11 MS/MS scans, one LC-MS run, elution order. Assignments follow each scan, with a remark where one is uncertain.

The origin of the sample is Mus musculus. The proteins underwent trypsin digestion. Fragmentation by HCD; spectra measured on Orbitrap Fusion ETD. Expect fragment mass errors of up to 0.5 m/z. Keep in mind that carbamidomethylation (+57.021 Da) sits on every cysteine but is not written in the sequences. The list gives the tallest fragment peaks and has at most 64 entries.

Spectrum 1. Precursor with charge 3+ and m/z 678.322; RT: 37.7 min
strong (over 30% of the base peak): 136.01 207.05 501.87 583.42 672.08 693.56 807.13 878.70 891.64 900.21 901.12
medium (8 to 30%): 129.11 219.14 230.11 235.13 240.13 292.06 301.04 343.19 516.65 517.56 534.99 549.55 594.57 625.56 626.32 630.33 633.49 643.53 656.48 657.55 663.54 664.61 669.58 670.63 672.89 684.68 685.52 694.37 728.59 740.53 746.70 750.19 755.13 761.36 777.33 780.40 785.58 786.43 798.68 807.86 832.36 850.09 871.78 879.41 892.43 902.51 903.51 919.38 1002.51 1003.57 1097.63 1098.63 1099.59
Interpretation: AYGENIGYSEK(carb)DRFQGR (confidence 0.80)
Peak labels: 136.01 -> immonium Y | 207.05 -> a2 | 235.13 -> b2 | 292.06 -> b3 | 343.19 -> y3-NH3 | 583.42 -> y9++ | 630.33 -> b6-H2O | 663.54 -> y5 | 664.61 -> y5 M+1 | 693.56 -> y11++ | 750.19 -> y12++ | 761.36 -> y6-NH3 | 807.13 -> y13++ | 871.78 -> y14++ | 900.21 -> y15++

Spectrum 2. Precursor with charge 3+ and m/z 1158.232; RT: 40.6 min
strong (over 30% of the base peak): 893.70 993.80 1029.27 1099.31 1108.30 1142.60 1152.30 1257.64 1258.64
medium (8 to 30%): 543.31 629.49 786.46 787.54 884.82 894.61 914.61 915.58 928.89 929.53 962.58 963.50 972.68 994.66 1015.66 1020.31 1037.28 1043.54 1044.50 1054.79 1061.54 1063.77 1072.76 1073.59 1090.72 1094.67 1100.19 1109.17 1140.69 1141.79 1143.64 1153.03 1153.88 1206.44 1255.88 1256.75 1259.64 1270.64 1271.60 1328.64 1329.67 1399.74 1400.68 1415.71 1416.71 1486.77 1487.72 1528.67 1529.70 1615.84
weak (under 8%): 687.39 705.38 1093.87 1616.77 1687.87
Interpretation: RGTVEGSVQEVQEEKEAEASAPVVQEESSINR isolated at M+1 (confidence 0.80)
Peak labels: 543.31 -> b5 | 629.49 -> y11++ | 705.38 -> y6 | 786.46 -> b8 | 787.54 -> b8 M+1 | 893.70 -> b16++ | 914.61 -> b9 | 915.58 -> b9 M+1 | 928.89 -> b17++ | 962.58 -> y8 | 963.50 -> y8 M+1 | 972.68 -> y18++ | 993.80 -> b18++ | 1029.27 -> b19++ | 1037.28 -> y19++ | 1043.54 -> b10 | 1061.54 -> y9 | 1063.77 -> b20-H2O++ | 1072.76 -> b20++ | 1108.30 -> b21++ | 1142.60 -> b11 | 1143.64 -> b11 M+1 | 1152.30 -> precursor-H2O+++ | 1255.88 -> b24++ | 1257.64 -> y11 | 1258.64 -> y11 M+1 | 1270.64 -> b12 | 1271.60 -> b12 M+1 | 1328.64 -> y12 | 1329.67 -> y12 M+1 | 1399.74 -> b13 | 1400.68 -> b13 M+1 | 1415.71 -> y13 | 1416.71 -> y13 M+1 | 1486.77 -> y14 | 1487.72 -> y14 M+1 | 1528.67 -> b14 | 1615.84 -> y15 | 1616.77 -> y15 M+1

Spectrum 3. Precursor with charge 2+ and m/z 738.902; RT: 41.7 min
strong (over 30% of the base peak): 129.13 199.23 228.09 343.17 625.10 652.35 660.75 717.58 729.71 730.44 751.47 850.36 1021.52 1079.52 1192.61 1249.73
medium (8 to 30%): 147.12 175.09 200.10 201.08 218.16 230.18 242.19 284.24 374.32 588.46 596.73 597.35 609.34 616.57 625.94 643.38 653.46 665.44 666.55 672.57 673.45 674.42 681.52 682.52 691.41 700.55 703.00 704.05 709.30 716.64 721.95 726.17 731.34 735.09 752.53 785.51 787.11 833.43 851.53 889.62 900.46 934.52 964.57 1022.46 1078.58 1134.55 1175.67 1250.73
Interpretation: (carb)-LQNNNVYTIAKR (confidence 0.75)
Peak labels: 129.13 -> a1 | 175.09 -> y1 | 374.32 -> y3 | 588.46 -> y5 | 596.73 -> y10++ | 609.34 -> b5-H2O | 660.75 -> y11++ | 709.30 -> b6-NH3 | 729.71 -> precursor-H2O++ | 751.47 -> y6 | 752.53 -> y6 M+1 | 833.43 -> y7-NH3 | 850.36 -> y7 | 851.53 -> y7 M+1 | 964.57 -> y8 | 1078.58 -> y9 | 1192.61 -> y10

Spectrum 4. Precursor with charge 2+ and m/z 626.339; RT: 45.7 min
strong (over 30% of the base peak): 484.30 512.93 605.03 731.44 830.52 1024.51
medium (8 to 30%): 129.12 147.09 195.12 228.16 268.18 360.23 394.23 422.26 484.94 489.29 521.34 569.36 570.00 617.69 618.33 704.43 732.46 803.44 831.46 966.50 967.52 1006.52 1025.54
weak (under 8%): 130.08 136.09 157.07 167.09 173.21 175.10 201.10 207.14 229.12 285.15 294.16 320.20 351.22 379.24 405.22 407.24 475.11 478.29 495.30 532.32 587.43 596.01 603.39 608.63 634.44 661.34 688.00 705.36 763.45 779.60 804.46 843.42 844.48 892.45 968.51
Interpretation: (carb)-AIGHVIEEGGVK (confidence 0.80)
Peak labels: 129.12 -> y1-H2O | 147.09 -> y1 | 228.16 -> b2 | 268.18 -> b3-NH3 | 285.15 -> b3 | 360.23 -> y4 | 394.23 -> a4 | 405.22 -> b4-NH3 | 422.26 -> b4 | 484.30 -> y9++ | 489.29 -> y5 | 512.93 -> y10++ | 521.34 -> b5 | 569.36 -> y11++ | 617.69 -> precursor-H2O++ | 618.33 -> y6 | 634.44 -> b6 | 731.44 -> y7 | 732.46 -> y7 M+1 | 763.45 -> b7 | 830.52 -> y8 | 831.46 -> y8 M+1 | 892.45 -> b8 | 967.52 -> y9 | 968.51 -> y9 M+1 | 1006.52 -> b10 | 1024.51 -> y10 | 1025.54 -> y10 M+1

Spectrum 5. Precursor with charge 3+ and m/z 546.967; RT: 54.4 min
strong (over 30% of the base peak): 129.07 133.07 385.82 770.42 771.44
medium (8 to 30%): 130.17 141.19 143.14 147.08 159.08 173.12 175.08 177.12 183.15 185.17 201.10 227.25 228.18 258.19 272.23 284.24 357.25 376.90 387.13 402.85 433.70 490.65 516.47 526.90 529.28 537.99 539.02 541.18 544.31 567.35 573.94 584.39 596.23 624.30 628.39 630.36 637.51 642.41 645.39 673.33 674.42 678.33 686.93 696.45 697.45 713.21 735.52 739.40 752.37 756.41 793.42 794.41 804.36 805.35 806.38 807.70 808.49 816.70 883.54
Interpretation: (carb)-EKVEVQLPELFHK (confidence 0.80)
Peak labels: 129.07 -> y1-H2O | 147.08 -> y1 | 173.12 -> b1 | 284.24 -> y2 | 385.82 -> y6++ | 529.28 -> b4 | 541.18 -> precursor-H2O+++ | 544.31 -> y4 | 628.39 -> b5 | 673.33 -> y5 | 678.33 -> b11++ | 756.41 -> b6 | 770.42 -> y6 | 771.44 -> y6 M+1 | 883.54 -> y7

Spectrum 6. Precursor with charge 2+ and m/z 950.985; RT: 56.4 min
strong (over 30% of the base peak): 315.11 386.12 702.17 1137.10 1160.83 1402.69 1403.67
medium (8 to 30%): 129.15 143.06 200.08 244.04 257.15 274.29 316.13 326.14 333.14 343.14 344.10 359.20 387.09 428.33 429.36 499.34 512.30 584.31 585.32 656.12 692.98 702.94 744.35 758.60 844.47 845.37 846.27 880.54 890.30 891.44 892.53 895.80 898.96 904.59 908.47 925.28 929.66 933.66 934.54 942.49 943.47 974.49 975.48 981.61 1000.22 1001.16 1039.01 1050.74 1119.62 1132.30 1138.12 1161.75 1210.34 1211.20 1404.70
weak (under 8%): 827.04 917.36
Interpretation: (carb)-VGDAIPSVEVFEGEPGKK (confidence 0.90)
Peak labels: 143.06 -> b1 | 200.08 -> b2 | 257.15 -> y2-H2O | 315.11 -> b3 | 386.12 -> b4 | 387.09 -> b4 M+1 | 429.36 -> y4 | 499.34 -> b5 | 702.17 -> y13++ | 744.35 -> y7 | 758.60 -> y14++ | 891.44 -> y8 | 1119.62 -> y10 | 1402.69 -> y13

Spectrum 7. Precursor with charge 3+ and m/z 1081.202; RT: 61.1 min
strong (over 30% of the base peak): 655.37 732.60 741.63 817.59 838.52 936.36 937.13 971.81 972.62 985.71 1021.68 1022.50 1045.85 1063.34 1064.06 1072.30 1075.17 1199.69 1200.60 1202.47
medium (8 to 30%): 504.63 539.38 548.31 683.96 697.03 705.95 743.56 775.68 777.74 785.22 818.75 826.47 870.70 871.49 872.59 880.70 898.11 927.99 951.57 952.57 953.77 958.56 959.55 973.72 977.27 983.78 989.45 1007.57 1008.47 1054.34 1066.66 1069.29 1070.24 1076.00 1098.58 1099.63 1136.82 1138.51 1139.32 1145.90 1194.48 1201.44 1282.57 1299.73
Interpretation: SRQELEQHSVDTASTSDAVTFITYVQ(deam)SLK (confidence 0.20); SRQELEQHSVDTASTSDAVTFITYVQSLK isolated at M+1 (confidence 0.05)
Peak labels (first sequence): 548.31 -> b9++ | 655.37 -> b11++ | 705.95 -> b12++ | 741.63 -> b13++ | 743.56 -> y13++ or b6 | 785.22 -> b14++ or y22-H2O+++ | 936.36 -> b17++ | 952.57 -> y8 | 953.77 -> y8 M+1 | 971.81 -> b18++ | 1008.47 -> b8 | 1021.68 -> b19++ | 1072.30 -> b20++ | 1075.17 -> precursor-H2O+++ | 1099.63 -> y9 | 1145.90 -> b21++ | 1194.48 -> b10 | 1202.47 -> b22++ | 1299.73 -> y11

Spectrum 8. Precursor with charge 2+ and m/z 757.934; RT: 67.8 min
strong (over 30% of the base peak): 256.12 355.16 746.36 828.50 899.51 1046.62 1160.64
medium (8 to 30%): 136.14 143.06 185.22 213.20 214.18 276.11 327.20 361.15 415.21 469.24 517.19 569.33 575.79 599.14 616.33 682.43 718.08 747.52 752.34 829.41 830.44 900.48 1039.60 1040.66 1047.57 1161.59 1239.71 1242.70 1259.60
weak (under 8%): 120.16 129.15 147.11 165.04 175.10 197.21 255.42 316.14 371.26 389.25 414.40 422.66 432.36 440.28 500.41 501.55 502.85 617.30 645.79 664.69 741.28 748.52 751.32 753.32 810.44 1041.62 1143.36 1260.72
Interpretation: (carb)-VIVNFAPTIQEIK (confidence 0.90)
Peak labels: 120.16 -> immonium F | 129.15 -> y1-H2O | 143.06 -> b1 | 147.11 -> y1 | 256.12 -> b2 | 327.20 -> a3 | 355.16 -> b3 | 371.26 -> y3-H2O | 389.25 -> y3 | 415.21 -> y7++ | 469.24 -> b4 | 517.19 -> y4 | 616.33 -> b5 | 617.30 -> b5 M+1 | 810.44 -> y7-H2O | 828.50 -> y7 | 829.41 -> y7 M+1 | 899.51 -> y8 | 900.48 -> y8 M+1 | 1046.62 -> y9 | 1047.57 -> y9 M+1 | 1160.64 -> y10 | 1161.59 -> y10 M+1 | 1242.70 -> y11-NH3 | 1259.60 -> y11 | 1260.72 -> y11 M+1

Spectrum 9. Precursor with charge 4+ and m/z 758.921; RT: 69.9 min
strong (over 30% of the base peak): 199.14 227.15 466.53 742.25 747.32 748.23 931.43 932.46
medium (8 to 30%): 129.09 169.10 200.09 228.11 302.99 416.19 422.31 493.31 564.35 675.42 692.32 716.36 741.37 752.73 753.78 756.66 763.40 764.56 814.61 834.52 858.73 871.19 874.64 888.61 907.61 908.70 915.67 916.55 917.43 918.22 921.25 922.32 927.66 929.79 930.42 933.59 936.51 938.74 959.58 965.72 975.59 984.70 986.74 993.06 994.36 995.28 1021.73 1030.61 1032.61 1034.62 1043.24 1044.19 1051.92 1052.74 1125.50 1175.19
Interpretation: LLGNMIVIVLGHHLGK(carb)DFTPAAQAAFQK (confidence 0.30)
Peak labels: 129.09 -> y1-H2O | 199.14 -> a2 | 227.15 -> b2 | 422.31 -> y3 | 466.53 -> y9++ | 493.31 -> y4 | 564.35 -> y5 | 692.32 -> y6 | 741.37 -> b7 | 763.40 -> y7 | 764.56 -> y7 M+1 | 834.52 -> y8 | 927.66 -> b17++ | 931.43 -> y9 | 932.46 -> y9 M+1 | 936.51 -> b9-NH3 or y26+++ | 1032.61 -> y10

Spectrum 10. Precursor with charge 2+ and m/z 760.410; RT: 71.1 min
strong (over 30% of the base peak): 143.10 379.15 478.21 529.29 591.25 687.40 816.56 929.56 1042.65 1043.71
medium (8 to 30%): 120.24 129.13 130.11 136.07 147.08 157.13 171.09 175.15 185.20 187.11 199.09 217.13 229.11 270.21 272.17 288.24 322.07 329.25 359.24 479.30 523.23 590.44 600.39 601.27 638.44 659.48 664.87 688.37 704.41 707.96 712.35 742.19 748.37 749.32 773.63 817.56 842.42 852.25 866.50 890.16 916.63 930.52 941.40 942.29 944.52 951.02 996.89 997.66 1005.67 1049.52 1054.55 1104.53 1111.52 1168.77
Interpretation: (carb)-DYGVLLESAGIALR (confidence 0.85)
Peak labels: 136.07 -> immonium Y | 157.13 -> y1-H2O | 175.15 -> y1 | 270.21 -> y2-H2O | 288.24 -> y2 | 322.07 -> b2 | 359.24 -> y3 | 379.15 -> b3 | 478.21 -> b4 | 479.30 -> b4 M+1 | 529.29 -> y5 | 591.25 -> b5 | 600.39 -> y6 | 687.40 -> y7 | 688.37 -> y7 M+1 | 704.41 -> b6 | 816.56 -> y8 | 817.56 -> y8 M+1 | 929.56 -> y9 | 930.52 -> y9 M+1 | 1042.65 -> y10 | 1043.71 -> y10 M+1

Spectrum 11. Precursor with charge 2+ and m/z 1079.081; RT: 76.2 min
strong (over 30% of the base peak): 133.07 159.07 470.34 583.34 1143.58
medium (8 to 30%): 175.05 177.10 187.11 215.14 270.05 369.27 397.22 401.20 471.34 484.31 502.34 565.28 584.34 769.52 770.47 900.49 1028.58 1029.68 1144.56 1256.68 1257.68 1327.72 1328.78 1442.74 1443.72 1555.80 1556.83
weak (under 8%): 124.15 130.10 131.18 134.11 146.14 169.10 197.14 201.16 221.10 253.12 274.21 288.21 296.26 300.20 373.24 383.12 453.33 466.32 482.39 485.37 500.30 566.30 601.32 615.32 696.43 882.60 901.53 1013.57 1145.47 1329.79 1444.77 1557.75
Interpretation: TLWTVLDAIDQMWLPVVR isolated at M+1 (confidence 0.85)
Peak labels: 159.07 -> immonium W | 175.05 -> y1 | 187.11 -> a2 | 197.14 -> b2-H2O | 215.14 -> b2 | 274.21 -> y2 | 383.12 -> b3-H2O | 401.20 -> b3 | 453.33 -> y4-NH3 | 470.34 -> y4 | 471.34 -> y4 M+1 | 484.31 -> b4-H2O | 485.37 -> b4-H2O M+1 | 502.34 -> b4 | 565.28 -> y5-H2O | 583.34 -> y5 | 584.34 -> y5 M+1 | 601.32 -> b5 | 696.43 -> b6-H2O | 769.52 -> y6 | 770.47 -> y6 M+1 | 900.49 -> b8 or y7 | 1013.57 -> b9 | 1028.58 -> y8 | 1029.68 -> y8 M+1 | 1143.58 -> y9 | 1144.56 -> y9 M+1 | 1256.68 -> y10 or b11 | 1327.72 -> y11 | 1328.78 -> y11 M+1 | 1442.74 -> y12 | 1555.80 -> y13 | 1556.83 -> y13 M+1